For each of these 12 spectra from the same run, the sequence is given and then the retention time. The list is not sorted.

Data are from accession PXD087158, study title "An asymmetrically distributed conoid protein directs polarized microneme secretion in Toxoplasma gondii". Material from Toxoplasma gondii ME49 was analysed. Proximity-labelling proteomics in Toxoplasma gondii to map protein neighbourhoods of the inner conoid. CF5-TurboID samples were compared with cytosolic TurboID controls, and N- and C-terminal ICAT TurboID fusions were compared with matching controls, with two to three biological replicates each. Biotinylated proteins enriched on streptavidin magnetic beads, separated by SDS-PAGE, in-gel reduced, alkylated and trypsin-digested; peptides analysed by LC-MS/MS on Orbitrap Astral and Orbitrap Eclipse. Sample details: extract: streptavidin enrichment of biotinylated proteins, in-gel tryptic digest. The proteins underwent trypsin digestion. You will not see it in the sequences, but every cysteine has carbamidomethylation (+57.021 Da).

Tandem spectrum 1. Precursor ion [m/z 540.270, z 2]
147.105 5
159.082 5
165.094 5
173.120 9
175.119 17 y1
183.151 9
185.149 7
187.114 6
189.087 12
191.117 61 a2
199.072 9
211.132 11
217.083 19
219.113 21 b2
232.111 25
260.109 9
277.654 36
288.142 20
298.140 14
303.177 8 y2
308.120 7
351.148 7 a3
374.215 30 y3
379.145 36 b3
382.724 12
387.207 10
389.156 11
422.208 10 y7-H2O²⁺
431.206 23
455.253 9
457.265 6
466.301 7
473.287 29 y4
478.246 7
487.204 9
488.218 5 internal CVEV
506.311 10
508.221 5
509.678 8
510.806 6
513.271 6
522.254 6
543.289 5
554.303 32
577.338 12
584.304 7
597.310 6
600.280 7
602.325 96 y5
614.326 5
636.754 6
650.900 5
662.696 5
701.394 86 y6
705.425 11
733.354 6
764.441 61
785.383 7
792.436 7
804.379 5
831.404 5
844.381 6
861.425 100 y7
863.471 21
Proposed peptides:
* AFCVEVAQR | very strong
RT (min): 31.2

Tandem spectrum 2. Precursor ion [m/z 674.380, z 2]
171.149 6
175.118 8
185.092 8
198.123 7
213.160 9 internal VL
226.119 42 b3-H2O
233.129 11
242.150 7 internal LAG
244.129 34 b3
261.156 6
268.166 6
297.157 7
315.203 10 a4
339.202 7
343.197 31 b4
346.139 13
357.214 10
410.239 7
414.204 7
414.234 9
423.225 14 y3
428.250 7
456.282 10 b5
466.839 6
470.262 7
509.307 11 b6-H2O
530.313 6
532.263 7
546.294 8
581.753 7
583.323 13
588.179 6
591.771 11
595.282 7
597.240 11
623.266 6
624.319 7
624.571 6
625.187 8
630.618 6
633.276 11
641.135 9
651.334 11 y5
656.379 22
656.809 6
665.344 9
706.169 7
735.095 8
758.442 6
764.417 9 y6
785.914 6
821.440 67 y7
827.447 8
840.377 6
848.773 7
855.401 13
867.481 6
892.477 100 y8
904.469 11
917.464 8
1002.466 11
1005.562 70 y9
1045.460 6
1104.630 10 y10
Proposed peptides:
* GSVVLAGLDIFEK | very strong
RT (min): 76.6

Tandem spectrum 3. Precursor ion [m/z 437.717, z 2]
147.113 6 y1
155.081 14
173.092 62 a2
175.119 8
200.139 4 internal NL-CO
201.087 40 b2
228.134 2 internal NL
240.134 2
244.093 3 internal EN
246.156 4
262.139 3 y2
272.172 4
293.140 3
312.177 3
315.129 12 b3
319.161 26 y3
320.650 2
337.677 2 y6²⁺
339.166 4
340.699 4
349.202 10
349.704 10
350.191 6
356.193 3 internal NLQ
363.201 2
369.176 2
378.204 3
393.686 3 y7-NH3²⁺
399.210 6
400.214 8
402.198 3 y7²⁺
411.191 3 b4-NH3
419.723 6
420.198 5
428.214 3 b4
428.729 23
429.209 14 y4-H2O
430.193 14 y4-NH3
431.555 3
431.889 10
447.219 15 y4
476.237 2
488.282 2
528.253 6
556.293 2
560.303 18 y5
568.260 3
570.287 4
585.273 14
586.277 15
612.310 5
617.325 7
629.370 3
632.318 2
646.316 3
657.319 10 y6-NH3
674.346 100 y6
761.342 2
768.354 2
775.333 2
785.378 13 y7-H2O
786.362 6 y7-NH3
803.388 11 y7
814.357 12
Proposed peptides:
* AENLQGDK | very strong
RT (min): 9.0

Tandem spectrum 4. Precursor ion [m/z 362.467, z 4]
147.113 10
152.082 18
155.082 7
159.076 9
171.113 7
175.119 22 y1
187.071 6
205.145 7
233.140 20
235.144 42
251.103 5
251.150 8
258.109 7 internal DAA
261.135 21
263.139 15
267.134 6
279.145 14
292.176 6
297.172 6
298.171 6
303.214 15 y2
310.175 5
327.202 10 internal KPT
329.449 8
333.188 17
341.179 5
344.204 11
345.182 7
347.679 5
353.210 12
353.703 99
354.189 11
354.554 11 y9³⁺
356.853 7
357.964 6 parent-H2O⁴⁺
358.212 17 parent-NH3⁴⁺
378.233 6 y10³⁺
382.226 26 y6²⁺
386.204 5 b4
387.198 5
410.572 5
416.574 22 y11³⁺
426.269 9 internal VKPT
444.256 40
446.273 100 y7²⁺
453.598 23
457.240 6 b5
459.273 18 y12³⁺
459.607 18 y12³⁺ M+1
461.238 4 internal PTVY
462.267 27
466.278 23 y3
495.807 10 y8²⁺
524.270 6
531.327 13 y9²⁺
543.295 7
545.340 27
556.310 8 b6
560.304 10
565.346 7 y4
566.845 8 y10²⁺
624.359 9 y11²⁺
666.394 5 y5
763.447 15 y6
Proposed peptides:
* AKDAAVKPTVYKR | very strong
RT (min): 10.5

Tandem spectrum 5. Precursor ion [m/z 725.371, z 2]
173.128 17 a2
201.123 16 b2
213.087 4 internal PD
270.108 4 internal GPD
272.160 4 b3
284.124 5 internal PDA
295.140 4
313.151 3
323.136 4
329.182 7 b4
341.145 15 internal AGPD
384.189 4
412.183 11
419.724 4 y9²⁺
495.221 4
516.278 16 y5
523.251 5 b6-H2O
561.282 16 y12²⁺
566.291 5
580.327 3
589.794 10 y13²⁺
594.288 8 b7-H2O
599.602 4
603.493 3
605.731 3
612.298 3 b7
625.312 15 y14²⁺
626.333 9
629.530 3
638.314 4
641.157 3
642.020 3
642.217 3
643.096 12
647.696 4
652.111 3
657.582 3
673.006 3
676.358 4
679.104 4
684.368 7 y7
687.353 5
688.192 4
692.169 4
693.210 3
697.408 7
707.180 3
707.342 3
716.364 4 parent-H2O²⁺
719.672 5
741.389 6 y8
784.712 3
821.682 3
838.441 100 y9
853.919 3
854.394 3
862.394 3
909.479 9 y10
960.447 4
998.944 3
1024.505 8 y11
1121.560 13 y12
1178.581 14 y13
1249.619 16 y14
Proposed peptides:
* TVAGPDAPGPAPQGSK | very strong
RT (min): 18.9

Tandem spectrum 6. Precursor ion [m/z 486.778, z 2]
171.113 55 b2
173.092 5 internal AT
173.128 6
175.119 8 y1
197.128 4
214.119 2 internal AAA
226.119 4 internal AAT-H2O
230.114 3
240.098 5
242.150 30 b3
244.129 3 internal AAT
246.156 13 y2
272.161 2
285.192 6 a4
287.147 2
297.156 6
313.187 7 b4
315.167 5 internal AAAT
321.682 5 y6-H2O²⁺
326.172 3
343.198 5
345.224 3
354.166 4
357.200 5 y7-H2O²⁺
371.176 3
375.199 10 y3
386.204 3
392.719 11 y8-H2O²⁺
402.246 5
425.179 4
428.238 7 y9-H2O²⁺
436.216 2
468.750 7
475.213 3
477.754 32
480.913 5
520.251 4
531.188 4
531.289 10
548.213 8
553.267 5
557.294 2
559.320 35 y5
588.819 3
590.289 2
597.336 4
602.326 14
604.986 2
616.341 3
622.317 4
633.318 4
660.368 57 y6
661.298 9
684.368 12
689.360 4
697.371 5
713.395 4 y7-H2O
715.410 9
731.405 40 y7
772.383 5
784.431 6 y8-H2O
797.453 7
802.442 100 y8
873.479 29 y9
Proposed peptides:
* VAAATAIEAR | very strong
RT (min): 18.9

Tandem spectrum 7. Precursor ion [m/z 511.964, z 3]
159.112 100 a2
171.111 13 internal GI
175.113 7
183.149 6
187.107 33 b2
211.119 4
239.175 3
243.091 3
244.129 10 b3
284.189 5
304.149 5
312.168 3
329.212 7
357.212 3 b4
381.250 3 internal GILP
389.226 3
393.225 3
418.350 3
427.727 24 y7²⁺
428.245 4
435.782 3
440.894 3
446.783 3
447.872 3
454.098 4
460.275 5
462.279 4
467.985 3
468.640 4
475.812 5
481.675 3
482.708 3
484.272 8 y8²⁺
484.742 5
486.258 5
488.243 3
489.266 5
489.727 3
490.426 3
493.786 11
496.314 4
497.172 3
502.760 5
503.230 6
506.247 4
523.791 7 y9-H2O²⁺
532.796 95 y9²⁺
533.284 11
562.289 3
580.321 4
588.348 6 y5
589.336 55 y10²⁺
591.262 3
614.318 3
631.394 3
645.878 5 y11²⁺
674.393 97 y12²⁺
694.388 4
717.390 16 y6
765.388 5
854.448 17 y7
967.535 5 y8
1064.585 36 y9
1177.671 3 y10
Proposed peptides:
* SVGILPIHEQITAR | very strong
RT (min): 45.5

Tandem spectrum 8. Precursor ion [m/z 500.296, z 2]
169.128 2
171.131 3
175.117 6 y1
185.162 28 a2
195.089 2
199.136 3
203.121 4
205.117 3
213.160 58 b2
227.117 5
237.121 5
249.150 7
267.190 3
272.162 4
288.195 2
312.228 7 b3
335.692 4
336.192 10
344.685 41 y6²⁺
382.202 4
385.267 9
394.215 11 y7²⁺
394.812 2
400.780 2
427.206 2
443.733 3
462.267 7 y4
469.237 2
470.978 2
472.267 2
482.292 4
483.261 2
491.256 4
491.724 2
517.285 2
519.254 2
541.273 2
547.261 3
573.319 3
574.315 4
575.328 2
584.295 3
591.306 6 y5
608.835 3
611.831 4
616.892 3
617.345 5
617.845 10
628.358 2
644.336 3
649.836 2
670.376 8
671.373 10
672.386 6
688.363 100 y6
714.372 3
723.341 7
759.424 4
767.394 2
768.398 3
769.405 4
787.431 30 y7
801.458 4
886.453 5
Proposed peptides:
* LVVPETSVR | very strong
RT (min): 31.4

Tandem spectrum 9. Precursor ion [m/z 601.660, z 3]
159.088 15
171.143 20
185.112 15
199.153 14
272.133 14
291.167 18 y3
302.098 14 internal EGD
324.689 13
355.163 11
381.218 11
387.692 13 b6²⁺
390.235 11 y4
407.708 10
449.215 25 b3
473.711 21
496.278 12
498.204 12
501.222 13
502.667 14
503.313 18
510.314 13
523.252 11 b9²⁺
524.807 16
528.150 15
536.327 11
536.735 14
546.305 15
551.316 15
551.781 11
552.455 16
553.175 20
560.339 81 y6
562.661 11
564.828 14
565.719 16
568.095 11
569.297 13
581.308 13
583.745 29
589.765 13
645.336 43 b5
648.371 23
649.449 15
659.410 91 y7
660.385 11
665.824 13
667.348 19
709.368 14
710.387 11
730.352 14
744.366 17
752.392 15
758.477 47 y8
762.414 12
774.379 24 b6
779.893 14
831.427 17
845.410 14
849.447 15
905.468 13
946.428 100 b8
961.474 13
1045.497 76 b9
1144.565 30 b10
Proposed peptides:
* RYEPVEGDVVVGIVSGK | very strong
Likely interfering peptide: IKVEWNDASNPSLGFK, 3+, precursor 602.31. Ions: y5 551.316, y6 648.371, y7 762.414, y8 849.447
RT (min): 51.5

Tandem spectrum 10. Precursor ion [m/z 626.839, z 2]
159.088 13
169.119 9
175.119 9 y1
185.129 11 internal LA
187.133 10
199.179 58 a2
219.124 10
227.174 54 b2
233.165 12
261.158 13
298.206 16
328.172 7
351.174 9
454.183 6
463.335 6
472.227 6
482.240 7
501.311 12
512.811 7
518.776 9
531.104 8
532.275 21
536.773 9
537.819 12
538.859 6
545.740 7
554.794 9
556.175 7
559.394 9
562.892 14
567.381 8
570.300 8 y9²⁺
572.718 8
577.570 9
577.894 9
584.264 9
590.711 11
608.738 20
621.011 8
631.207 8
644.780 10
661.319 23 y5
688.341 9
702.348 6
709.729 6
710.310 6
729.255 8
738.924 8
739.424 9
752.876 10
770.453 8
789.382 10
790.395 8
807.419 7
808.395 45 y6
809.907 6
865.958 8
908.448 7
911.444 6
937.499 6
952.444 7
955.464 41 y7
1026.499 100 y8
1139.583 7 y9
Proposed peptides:
* LLAFFEQQTR | very strong
RT (min): 56.1

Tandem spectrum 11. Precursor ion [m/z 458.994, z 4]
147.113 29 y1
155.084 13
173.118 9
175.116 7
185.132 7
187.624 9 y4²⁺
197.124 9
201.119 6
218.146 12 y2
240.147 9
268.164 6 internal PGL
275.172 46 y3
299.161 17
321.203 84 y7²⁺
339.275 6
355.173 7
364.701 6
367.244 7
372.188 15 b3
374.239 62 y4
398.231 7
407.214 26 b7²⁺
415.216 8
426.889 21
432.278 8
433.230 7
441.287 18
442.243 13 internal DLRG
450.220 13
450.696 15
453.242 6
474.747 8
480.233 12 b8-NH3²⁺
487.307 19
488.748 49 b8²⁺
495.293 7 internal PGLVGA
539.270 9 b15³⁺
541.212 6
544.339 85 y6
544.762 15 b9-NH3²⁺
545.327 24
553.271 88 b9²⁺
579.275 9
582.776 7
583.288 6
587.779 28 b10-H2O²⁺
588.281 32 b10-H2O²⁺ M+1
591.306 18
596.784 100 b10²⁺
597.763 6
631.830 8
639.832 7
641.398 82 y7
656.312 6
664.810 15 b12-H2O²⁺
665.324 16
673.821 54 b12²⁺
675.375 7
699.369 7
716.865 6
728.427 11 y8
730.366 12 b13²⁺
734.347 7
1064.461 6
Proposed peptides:
* KQDLRGDYESPGLVGAK | very strong
RT (min): 26.0

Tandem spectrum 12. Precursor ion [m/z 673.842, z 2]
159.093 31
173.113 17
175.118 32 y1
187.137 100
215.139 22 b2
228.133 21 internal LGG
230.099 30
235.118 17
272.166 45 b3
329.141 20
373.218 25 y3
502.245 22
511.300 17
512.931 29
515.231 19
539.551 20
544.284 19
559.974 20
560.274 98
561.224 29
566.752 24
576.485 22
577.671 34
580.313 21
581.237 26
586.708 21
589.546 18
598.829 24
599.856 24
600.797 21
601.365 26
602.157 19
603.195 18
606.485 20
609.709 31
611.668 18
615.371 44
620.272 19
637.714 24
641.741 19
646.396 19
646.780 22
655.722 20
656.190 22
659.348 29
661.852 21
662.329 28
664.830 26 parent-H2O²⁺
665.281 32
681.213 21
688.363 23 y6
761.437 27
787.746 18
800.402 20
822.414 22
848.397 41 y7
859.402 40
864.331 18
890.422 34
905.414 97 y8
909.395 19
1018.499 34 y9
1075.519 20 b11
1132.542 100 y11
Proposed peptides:
* TLGGLGCSVETPR | very strong
RT (min): 36.0